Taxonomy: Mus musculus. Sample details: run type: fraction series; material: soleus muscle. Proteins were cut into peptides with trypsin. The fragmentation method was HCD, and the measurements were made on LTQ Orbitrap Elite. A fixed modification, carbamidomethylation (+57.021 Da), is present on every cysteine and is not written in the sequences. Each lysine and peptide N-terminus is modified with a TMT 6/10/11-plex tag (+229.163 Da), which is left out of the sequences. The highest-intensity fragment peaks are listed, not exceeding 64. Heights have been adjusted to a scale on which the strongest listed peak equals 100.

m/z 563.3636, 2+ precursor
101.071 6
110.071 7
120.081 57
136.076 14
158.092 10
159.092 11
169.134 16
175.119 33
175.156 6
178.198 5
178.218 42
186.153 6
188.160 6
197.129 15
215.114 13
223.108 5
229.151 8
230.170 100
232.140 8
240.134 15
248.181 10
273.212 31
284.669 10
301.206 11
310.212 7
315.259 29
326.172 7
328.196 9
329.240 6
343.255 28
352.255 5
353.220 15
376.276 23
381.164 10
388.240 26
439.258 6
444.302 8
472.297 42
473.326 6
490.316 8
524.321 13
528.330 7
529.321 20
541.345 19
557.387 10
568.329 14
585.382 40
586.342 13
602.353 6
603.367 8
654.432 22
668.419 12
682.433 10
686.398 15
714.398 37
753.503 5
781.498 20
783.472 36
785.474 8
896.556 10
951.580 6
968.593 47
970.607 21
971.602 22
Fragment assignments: y1 +R (175.119) | y2 +G (232.140) | y5 +PVI (541.345) | y6 +I (654.432) | y7 +E (783.472) | b1 +I (343.255) | b2 +E (472.297) | b3 +I (585.382) | b4 +P (682.433) | b5 +V (781.498) | y1-NH3 (158.092) | y2-NH3 (215.114) | y3-NH3 (328.196) | y5-NH3 (524.321) | a1 (315.259) | a3 (557.387) | a5 (753.503) | internal-IPV (310.212) | internal-EIPV (439.258) | cleaved tag (230.170)
Ranked matches: {"IEIPVIGR": "very high, 99%"}
Precursor mass error: +0.5 ppm; Intensity explained: 42%; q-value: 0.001; Protein match: Titin (Ttn, A2ASS6); Protein positions: 26120-26127; Organism: Mus musculus; Observed mass: 1124.713 Da; Order not fixed by the main ion series: none